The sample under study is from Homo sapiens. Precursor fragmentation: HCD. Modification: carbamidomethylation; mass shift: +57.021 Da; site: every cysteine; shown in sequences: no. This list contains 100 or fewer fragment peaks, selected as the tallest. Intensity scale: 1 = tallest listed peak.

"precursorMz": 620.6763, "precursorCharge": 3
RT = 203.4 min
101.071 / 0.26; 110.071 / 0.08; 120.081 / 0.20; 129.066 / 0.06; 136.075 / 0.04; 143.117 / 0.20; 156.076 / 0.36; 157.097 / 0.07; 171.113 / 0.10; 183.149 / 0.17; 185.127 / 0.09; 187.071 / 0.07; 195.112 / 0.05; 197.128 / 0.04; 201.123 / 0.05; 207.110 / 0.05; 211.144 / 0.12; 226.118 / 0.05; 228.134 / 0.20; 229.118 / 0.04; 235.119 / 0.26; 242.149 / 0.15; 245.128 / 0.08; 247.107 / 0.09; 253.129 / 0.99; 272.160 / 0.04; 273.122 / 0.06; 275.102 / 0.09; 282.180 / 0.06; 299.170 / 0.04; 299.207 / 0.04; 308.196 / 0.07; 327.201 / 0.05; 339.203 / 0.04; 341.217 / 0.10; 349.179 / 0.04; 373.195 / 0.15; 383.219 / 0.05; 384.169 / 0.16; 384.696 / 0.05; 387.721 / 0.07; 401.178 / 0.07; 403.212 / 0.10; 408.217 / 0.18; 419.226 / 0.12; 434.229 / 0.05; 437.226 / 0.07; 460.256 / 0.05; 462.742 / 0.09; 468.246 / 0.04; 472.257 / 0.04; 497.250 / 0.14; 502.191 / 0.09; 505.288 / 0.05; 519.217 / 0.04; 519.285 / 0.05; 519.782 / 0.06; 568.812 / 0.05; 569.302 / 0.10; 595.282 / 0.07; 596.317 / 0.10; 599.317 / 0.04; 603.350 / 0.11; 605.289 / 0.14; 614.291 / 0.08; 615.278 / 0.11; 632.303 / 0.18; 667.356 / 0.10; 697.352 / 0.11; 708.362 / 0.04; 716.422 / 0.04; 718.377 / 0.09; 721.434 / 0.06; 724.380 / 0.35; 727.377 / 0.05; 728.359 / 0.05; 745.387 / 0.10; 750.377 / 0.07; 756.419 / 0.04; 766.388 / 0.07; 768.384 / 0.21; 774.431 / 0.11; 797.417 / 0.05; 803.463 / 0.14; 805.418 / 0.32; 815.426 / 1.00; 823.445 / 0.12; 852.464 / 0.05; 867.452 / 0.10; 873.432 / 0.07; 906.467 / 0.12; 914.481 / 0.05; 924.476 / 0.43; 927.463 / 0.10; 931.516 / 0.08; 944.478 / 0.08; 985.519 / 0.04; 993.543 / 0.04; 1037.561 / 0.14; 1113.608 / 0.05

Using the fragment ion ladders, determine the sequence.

The precursor ion at m/z 620.6763 carries charge 3+, so its neutral mass is 1859.007 Da.

y series read C-terminus first; origin at water plus a proton (19.018):
y1 156.076: +137.058 = H
y2 253.129: +97.053 = P
y3 384.169: +131.040 = M
y4 497.250: +113.081 = L/I
y5 596.317: +99.067 = V
y6 667.356: +71.039 = A
y7 724.380: +57.024 = G
y8 823.445: +99.065 = V
y10 993.543: +170.098 = maybe A + V, or G + L/I; order not shown
Last y ion to whole peptide (MH+): 866.47 = residues not identified by this step

b-ion ladder, read starting at the N-terminus, from a single proton (1.007):
b? 697.352: +696.345 = residues not identified by this step
b? 768.384: +71.032 = A
b? 867.452: +99.068 = V
b? 924.476: +57.024 = G
b? 1037.561: +113.085 = L/I

Combined: [696.345 Da]AVGLVGAVLMPH. These steps give only the mass of each gap. L = Leu or Ile.

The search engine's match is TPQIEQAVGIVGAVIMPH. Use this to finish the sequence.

The gap of 696.345 is TPQIEQ, calculated 696.344.
Calculated mass 1858.998 Da; observed 1859.007 Da.

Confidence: 99%
Annotation: 101.071 Imm-Q; 110.071 Imm-H; 156.076 y1+; 171.113 a2+; 228.134 int AVG; 235.119 y2-H2O+; 253.129 y2+; 299.170 a3+; 327.201 int GIVG; 339.203 int PQI; 341.217 int AVGI; 384.169 y3+; 468.246 int PQIE; 497.250 y4+; 596.317 y5+; 667.356 y6+; 697.352 b6+; 724.380 y7+; 750.377 b7-H2O+; 768.384 b7+; 823.445 y8+; 867.452 b8+; 906.467 b9-H2O+; 924.476 b9+; 993.543 y10+; 1037.561 b10+